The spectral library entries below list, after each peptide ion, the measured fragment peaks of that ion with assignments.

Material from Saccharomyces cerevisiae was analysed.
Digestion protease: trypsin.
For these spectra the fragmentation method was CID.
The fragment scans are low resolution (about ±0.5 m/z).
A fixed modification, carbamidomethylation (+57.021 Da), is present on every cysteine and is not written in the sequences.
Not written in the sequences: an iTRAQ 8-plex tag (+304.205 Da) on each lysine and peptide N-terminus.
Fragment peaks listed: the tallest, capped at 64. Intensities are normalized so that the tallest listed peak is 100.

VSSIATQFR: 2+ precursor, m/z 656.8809
230.04, 14;
262.05, 5;
305.04, 17 (y2-NH3);
322.40, 6;
376.25, 32 (a1);
381.62, 7;
403.42, 4;
404.23, 59 (b1);
423.35, 8;
451.18, 9;
452.46, 5;
491.05, 12;
499.14, 5;
534.08, 8 (y4-NH3);
551.03, 7;
560.09, 7;
564.17, 4;
569.88, 13;
578.01, 14;
589.70, 5;
605.57, 8;
612.10, 12;
622.23, 14 (y5);
623.78, 5;
624.67, 5;
625.84, 4;
630.71, 5;
633.93, 5;
635.15, 22;
639.58, 4;
640.72, 4;
645.55, 8;
647.84, 40 (parent-H2O 2+);
650.81, 9;
691.28, 25 (b4);
708.35, 6;
762.34, 20 (b5);
822.33, 16 (y7);
845.42, 11 (b6-H2O);
862.19, 5;
863.42, 12 (b6);
865.00, 7;
909.38, 100 (y8);
910.30, 10 (y8 isotope);
973.48, 11 (b7-H2O);
991.48, 40 (b7);
1008.43, 5;
1080.51, 15;
1083.65, 24;
1109.43, 4;
1137.97, 6;
1138.57, 17 (b8);
1151.62, 73;
1152.63, 77;
1153.54, 32;
1154.58, 29;
1155.64, 76;
1156.53, 77;
1157.56, 80;
1158.57, 73;
1159.39, 6;
1180.76, 4;
1184.61, 12;
1186.60, 8
P(correct): 99%

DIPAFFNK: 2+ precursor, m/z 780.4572
355.18, 8;
420.16, 45 (b1);
451.18, 26 (y1);
505.13, 16 (a2);
532.11, 9;
533.18, 44 (b2);
565.29, 17 (y2);
570.43, 8;
585.48, 8;
608.83, 7;
630.63, 10;
665.06, 10;
701.09, 8;
712.41, 14 (y3);
721.81, 10;
724.44, 8;
730.87, 7;
734.54, 9;
747.67, 7;
749.67, 9;
750.42, 15;
763.54, 10;
765.57, 19;
769.27, 8;
790.24, 9;
805.11, 12;
827.57, 8;
831.75, 10;
833.29, 13;
833.99, 9;
835.22, 9;
836.32, 8;
841.53, 9;
848.61, 9;
857.03, 7;
859.32, 10 (y4);
861.42, 38;
883.00, 8;
886.69, 10;
908.74, 7;
926.89, 7;
934.85, 9;
940.43, 7;
945.02, 9;
948.66, 19;
954.28, 7;
981.15, 8;
985.61, 9;
993.22, 7;
995.64, 15 (b6);
1004.23, 7;
1027.51, 100 (y6);
1028.35, 13 (y6 isotope);
1109.54, 7 (b7);
1117.57, 9;
1139.67, 10;
1140.58, 33 (y7);
1141.30, 13;
1330.63, 7;
1398.80, 13;
1399.64, 28;
1400.82, 12;
1402.79, 24;
1404.84, 17
P(correct): 99%